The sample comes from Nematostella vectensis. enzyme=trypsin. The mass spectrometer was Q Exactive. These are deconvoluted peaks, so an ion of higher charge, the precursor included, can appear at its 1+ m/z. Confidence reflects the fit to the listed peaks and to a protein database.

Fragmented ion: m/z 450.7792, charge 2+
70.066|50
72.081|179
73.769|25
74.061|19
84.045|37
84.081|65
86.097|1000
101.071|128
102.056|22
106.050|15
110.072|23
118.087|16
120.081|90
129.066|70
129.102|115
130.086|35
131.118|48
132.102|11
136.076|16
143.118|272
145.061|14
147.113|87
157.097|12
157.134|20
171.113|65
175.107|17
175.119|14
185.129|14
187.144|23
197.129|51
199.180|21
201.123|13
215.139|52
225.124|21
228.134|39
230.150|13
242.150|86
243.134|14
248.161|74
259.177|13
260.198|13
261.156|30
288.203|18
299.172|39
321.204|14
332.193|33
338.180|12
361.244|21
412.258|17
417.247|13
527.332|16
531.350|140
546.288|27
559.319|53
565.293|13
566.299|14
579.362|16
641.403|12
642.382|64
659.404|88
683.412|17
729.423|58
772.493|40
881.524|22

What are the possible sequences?
#1 GALQGLITK, probability 99%

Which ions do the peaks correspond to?
y1 +K (147.113), y2 +T (248.161), y3 +I (361.244), y5 +GL (531.350), y6 +Q (659.404), y7 +L (772.493), b2 +GA (129.066), b3 +L (242.150), y1-H2O (129.102), y1-NH3 (130.086), y2-H2O (230.150), y6-H2O (641.403), y6-NH3 (642.382), y6-H2O(2+) (321.204), a2 (101.071), int(GL-CO) (143.118), int(AL-CO) (157.134), int(GL) (171.113), int(AL) (185.129), int(IT-CO) (187.144), int(IT-H2O) (197.129), int(IT) (215.139), int(LQG) (299.172), int(LQGL) (412.258), imm T (74.061), imm Q-NH3 (84.045), imm K-NH3 (84.081), imm L/I (86.097)